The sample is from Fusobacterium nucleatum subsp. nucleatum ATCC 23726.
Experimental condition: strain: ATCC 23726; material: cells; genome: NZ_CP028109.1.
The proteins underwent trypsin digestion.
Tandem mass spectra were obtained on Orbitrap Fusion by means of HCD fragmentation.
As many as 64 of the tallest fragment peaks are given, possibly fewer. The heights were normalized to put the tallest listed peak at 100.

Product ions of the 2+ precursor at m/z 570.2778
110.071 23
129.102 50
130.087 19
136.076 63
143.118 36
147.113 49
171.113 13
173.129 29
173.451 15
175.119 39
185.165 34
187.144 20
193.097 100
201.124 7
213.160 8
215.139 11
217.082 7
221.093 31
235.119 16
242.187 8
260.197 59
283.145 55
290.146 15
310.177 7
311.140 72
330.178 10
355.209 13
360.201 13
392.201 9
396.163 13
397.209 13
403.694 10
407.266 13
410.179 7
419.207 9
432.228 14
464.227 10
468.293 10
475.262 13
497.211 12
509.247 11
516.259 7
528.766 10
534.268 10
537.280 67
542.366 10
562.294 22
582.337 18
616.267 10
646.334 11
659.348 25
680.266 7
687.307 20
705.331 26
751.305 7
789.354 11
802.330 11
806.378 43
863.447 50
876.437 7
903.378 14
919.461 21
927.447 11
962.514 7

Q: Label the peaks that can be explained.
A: 147.113 -> y1, 310.177 -> y2, 397.209 -> y3, 534.268 -> y4, 705.331 -> y6, 806.378 -> y7, 403.694 -> y7 2+, 919.461 -> y8, 221.093 -> b2, 129.102 -> y1-H2O, 130.087 -> y1-NH3, 516.259 -> y4-H2O, 789.354 -> y7-NH3, 193.097 -> a2, 396.163 -> int GNHS, 410.179 -> int TGNH, 110.071 -> immonium H, 136.076 -> immonium Y

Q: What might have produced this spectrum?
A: GYLTGNHSYK (prob. 0.99)